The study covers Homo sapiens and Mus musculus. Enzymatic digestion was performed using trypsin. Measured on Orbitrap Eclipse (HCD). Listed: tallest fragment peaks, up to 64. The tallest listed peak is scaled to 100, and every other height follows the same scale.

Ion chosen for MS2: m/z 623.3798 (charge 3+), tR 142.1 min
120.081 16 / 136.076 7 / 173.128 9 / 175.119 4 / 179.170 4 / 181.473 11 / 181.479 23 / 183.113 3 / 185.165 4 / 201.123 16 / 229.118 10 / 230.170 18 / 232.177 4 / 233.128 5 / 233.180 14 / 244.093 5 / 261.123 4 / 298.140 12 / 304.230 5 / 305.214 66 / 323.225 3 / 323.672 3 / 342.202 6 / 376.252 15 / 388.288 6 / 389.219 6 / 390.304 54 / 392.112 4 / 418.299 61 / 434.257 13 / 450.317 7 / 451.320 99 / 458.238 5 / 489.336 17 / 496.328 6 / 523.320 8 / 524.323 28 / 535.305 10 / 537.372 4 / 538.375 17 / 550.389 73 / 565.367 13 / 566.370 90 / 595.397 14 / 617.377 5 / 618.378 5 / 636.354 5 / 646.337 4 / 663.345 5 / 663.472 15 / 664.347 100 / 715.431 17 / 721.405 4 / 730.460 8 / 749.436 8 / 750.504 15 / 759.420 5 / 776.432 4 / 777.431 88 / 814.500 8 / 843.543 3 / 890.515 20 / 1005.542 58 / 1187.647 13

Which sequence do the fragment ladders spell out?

Converting the precursor at m/z 623.3798 (3+) to neutral mass gives 1867.118 Da.

Start at 19.018 (water plus a proton) and follow the y series from the C-terminus:
y1 451.320: +432.302 = K(+304.21)
y2 550.389: +99.069 = V
y3 663.472: +113.083 = L/I
y4 750.504: +87.032 = S
Gap from the last y ion to MH+: 1117.62 = a stretch of undetermined residues

b-ion ladder, read starting at the N-terminus, from a single proton (1.007):
b1 434.257: +433.250 = E with the terminal +304.21
b2 535.305: +101.048 = T
b3 664.347: +129.042 = E
b4 777.431: +113.084 = L/I
b5 890.515: +113.084 = L/I
b6 1005.542: +115.027 = D

Given the precursor mass, the b ion at 1005.542 and the y ion at 750.504 break bonds that are 113.09 apart: L/I

[TMTpro]-ETELLDLSLVK[TMTpro], calculated mass 1867.116 Da, is the peptide that was matched. Caveat: nothing in these steps tells L from I.

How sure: 0.99
Explained peaks:
- 173.13: int LS-CO
- 183.11: int LS-H2O
- 201.12: int LS
- 229.12: int LD
- 305.21: cleaved tag
- 342.20: int LLD
- 434.26: b1
- 451.32: y1
- 535.31: b2
- 550.39: y2
- 617.38: parent-H2O³⁺
- 636.35: a3
- 646.34: b3-H2O
- 663.47: y3
- 664.35: b3
- 749.44: a4
- 750.50: y4
- 759.42: b4-H2O
- 777.43: b4
- 890.52: b5
- 1005.54: b6
- 1187.65: b8-H2O